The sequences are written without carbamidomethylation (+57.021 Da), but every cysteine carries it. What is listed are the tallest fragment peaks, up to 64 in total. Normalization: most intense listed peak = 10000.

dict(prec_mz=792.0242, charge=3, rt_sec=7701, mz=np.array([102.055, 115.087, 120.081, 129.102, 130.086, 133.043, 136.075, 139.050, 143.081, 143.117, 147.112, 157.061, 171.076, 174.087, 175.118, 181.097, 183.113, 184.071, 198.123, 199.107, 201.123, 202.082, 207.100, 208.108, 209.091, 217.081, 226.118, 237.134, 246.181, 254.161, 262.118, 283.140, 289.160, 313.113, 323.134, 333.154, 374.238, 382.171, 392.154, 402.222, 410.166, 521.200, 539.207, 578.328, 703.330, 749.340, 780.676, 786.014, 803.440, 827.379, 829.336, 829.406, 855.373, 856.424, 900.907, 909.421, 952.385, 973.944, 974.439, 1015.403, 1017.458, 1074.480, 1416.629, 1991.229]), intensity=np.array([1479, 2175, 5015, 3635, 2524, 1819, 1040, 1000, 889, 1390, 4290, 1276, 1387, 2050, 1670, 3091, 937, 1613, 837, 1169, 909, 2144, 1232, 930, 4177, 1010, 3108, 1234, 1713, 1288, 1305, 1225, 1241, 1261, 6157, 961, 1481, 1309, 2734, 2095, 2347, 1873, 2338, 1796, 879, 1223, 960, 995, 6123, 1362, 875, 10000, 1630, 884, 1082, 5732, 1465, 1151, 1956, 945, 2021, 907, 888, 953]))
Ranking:
* EPNSECPRPQCSEPQGFGAVK	very strong, 99%
PTMs: only the fixed ones; Elemental formula: C98H152N30O35S2; Bonds covered: 10 of 20; Protein: Bm5274 (Bm5274, A0A0H5S905); Residues: 264-284; Neutral mass: 2373.051 Da; Residues the ladder does not order: E1-P2, P7-E13, P14-Q15, G16-F17, G18-A19
Fragment annotation: y1 at 147.11 | y2 at 246.18 | y4 at 374.24 | y6 at 578.33 | y8 at 803.44 | y8^2 at 402.22 | y15^2 at 829.41 | y16^2 at 909.42 | y17^2 at 973.94 | y18^2 at 1017.46 | y19^2 at 1074.48 | y1-H2O at 129.10 | y1-NH3 at 130.09 | y16-NH3^2 at 900.91 | b2-H2O at 209.09 | b3-H2O at 323.13 | b4-H2O at 410.17 | b5-H2O at 539.21 | b8-H2O at 952.39 | a1 at 102.06 | a2 at 199.11 | prec-H2O^3 at 786.01 | NS-CO internal at 174.09 | NS-H2O internal at 184.07 | PQ-CO internal at 198.12 | NS internal at 202.08 | SE internal at 217.08 | PQ internal at 226.12 | PR internal at 254.16 | GFG internal at 262.12 | PQG internal at 283.14 | QGF internal at 333.15 | immonium F at 120.08 | immonium C(cam) at 133.04 | y17^2 iso1 at 974.44

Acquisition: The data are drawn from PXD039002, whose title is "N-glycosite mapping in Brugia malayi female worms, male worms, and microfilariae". The sample analysed here came from Brugia malayi. Experimental condition: material: whole worms; time: adult male; treatment: PNGase F deglycosylation in 18O water; extract: total tryptic peptides (no enrichment). Protease: trypsin. Measurements were performed with Q Exactive as the instrument.